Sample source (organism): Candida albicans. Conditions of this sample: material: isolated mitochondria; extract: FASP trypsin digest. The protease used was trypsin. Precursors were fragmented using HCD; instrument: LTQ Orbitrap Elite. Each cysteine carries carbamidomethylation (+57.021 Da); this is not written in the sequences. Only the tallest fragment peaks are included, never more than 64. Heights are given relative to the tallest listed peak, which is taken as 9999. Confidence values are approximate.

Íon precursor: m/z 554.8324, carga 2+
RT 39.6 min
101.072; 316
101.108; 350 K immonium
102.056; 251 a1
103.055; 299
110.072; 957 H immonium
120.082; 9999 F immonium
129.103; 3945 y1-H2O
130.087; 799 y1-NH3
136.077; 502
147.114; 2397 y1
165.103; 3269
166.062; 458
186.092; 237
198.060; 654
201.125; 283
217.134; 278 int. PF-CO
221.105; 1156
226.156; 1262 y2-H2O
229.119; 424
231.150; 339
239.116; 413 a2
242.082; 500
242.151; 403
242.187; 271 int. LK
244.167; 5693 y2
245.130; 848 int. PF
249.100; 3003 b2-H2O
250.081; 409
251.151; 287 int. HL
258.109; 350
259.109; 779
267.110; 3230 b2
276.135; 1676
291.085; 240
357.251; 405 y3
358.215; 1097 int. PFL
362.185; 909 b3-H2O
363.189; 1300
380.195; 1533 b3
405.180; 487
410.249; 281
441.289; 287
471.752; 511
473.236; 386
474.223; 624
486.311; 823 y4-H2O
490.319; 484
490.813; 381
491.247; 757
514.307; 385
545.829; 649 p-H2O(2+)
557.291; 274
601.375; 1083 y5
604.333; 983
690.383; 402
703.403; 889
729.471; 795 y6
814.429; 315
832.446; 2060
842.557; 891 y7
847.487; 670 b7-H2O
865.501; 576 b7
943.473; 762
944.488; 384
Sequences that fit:
- EHLKPFLPK 99%
Cleavages seen: 6 of 8 | Protein: Glycine cleavage system P protein (GCV2, A0A1D8PE97) | Taxon: Candida albicans | Observed mass: 1107.650 Da | Order taken from the database: E1-H2, P5-F6